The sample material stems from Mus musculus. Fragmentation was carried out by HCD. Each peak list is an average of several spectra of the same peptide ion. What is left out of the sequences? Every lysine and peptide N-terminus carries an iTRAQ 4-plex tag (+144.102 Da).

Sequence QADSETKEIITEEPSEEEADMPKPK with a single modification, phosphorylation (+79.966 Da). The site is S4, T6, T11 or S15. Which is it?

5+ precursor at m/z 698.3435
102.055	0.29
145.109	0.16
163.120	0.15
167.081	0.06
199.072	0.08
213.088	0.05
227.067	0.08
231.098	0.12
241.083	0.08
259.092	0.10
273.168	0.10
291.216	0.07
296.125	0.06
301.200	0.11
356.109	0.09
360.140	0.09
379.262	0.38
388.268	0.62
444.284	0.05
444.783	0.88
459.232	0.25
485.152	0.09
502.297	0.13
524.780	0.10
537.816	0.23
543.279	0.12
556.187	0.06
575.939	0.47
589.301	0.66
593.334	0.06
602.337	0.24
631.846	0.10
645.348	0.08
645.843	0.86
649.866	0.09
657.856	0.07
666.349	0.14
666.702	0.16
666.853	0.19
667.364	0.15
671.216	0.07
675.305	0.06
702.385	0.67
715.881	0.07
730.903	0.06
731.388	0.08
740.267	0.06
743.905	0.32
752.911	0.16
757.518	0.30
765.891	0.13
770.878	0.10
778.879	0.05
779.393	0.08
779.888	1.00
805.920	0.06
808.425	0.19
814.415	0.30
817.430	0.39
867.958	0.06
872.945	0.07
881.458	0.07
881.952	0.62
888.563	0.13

S15, not T11, is consistent with y12^3 at 575.939, b12^2 at 817.430 and b13^2 at 881.952. S15, not T6, is consistent with b8^2 at 589.301, b9^2 at 645.843 and b10^2 at 702.385. Modification at S15 explains b8^2 at 589.301, b9^2 at 645.843 and b10^2 at 702.385; modification at S4 does not. The site is S15, and the peptide is written QADSETKEIITEEPS(ph)EEEADMPKPK.

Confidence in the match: 98%
Marked peaks:
| m/z | ion |
|---|---|
| 102.06 | Imm-E |
| 145.11 | whole tag |
| 213.09 | int ET-H2O |
| 231.10 | int ET |
| 241.08 | int EE-H2O |
| 259.09 | int EE |
| 273.17 | b1 |
| 291.22 | y1 |
| 360.14 | int TEE |
| 379.26 | y4^2 |
| 388.27 | y2 |
| 444.78 | y5^2 |
| 459.23 | b3 |
| 502.30 | y6^2 |
| 524.78 | b7^2 |
| 537.82 | y7^2 |
| 575.94 | y12^3 |
| 589.30 | b8^2 |
| 593.33 | y8-H2O^2 |
| 602.34 | y8^2 |
| 645.84 | b9^2 |
| 657.86 | y9-H2O^2 |
| 666.85 | y9^2 |
| 667.36 | y9^2 isotope |
| 675.31 | b5 |
| 702.39 | b10^2 |
| 743.91 | b11-H2O^2 |
| 752.91 | b11^2 |
| 757.52 | y4 |
| 765.89 | y11-H3PO4^2 |
| 808.43 | b12-H2O^2 |
| 814.42 | y12-H3PO4^2 |
| 817.43 | b12^2 |
| 872.95 | b13-H2O^2 |
| 881.95 | b13^2 |
| 888.56 | y5 |